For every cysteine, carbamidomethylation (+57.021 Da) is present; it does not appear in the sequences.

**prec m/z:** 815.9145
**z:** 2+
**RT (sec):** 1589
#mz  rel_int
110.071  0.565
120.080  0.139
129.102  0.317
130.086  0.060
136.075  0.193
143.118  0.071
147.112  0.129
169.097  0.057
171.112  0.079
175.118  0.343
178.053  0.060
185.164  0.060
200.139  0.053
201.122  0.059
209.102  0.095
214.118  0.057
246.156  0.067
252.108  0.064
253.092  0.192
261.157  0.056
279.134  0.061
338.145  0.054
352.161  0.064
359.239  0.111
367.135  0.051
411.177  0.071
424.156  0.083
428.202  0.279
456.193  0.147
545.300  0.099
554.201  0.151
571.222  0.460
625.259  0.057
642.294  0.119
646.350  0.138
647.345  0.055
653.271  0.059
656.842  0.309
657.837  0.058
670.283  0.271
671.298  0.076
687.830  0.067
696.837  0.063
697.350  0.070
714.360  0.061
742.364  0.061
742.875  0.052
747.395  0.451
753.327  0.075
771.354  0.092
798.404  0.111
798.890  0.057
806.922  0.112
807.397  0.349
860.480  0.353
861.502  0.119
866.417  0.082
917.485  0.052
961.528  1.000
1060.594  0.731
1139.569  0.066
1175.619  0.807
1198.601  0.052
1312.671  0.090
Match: FGNHDVTLTTGEIAR
Est. probability: 0.99
Runners-up: none found
Mods: none
Molecular formula: C70H111N21O24
Intensity explained: 74%
Bond coverage: 12 of 14
Marked peaks: 175.118 = y1 | 246.156 = y2 | 359.239 = y3 | 545.300 = y5 | 646.350 = y6 | 747.395 = y7 | 860.480 = y8 | 961.528 = y9 | 1060.594 = y10 | 1175.619 = y11 | 1312.671 = y12 | 656.842 = y12 2+ | 742.364 = y14 2+ | 456.193 = b4 | 571.222 = b5 | 670.283 = b6 | 554.201 = b5-NH3 | 653.271 = b6-NH3 | 753.327 = b7-H2O | 866.417 = b8-H2O | 428.202 = a4 | 642.294 = a6 | 807.397 = p-NH3 2+ | 201.122 = internal-VT | 252.108 = internal-NH | 253.092 = internal-HD | 352.161 = internal-HDV | 367.135 = internal-NHD | 424.156 = internal-GNHD | 110.071 = immonium H | 120.080 = immonium F

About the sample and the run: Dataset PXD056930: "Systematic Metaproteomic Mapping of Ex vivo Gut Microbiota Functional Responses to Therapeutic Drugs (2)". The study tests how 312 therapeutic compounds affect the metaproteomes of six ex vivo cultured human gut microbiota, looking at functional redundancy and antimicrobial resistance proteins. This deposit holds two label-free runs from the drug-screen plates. Sample details: organism: human gut metagenome; material: feces (ex vivo cultured gut microbiota). Peptides were generated by digestion with trypsin. Measured on Orbitrap Exploris 480 (HCD).